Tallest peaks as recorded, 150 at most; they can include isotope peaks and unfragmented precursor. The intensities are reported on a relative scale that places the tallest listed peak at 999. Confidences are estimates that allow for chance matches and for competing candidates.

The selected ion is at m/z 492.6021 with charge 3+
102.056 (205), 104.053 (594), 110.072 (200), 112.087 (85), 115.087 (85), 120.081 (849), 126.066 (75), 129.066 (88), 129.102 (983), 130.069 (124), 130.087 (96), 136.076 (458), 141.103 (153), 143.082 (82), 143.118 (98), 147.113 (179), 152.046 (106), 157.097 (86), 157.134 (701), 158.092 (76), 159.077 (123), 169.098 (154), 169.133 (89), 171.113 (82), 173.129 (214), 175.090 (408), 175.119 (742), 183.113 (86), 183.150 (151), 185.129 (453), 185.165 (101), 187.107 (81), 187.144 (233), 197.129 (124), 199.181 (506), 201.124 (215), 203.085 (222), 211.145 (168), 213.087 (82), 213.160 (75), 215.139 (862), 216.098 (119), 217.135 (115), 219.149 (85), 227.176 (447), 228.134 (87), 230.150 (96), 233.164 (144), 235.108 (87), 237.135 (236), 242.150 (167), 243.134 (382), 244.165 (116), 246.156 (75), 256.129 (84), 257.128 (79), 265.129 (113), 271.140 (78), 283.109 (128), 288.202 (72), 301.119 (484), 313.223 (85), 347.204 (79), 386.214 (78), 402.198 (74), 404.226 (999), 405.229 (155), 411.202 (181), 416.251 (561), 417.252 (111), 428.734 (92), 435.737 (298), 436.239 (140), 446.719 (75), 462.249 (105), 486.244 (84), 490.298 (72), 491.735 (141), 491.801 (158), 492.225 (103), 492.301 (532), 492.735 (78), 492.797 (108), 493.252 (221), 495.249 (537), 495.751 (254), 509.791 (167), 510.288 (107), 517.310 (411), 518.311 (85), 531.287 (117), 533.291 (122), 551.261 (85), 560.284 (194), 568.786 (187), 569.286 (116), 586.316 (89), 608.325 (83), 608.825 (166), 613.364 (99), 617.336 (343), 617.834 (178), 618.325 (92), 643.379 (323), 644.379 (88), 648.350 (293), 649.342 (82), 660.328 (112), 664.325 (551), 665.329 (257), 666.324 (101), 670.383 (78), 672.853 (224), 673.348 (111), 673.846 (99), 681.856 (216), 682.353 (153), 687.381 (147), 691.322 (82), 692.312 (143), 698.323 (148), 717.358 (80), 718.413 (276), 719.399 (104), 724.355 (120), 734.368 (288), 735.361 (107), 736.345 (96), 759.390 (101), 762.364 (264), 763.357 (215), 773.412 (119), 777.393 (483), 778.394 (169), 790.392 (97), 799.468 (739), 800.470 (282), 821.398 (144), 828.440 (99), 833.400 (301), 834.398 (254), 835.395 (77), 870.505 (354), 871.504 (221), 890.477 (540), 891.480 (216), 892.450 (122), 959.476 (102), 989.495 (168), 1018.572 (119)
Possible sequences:
1) LENTKLEMLGTAR	99%
PTMs: none | Formula: C62H110N18O21S | Calculated mass: 1474.7814 Da | Precursor error: +2.1 ppm | Share of listed intensity explained: 28% | Bonds covered: 11 of 12
Peak identities:
y4: 404.23
a2: 215.14
y1: 175.12
imm. M: 104.05
y8: 890.48
y7: 777.39
y5: 517.31
b2: 243.13
y11^2+: 617.34
y6: 648.35
y12-18^2+: 672.85
y12^2+: 681.86
y8 isotope: 891.48
imm. E: 102.06
y11^2+ isotope: 617.83
y7 isotope: 778.39
y9^2+: 509.79
y11-17^2+: 608.83
y4 isotope: 405.23
y12^2+ isotope: 682.35
y9: 1018.57
y12-18^2+ isotope: 673.35
y9^2+ isotope: 510.29
y12-18^2+ 2nd isotope: 673.85
b7: 828.44
b5: 586.32
imm. R-17: 112.09
y5 isotope: 518.31
y11-18^2+: 608.33
y3: 347.20
y4-18: 386.21
y1-17: 158.09
y2: 246.16

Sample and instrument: Proteolytic enzyme: trypsin. MS2 spectra: HCD, acquired on Q Exactive.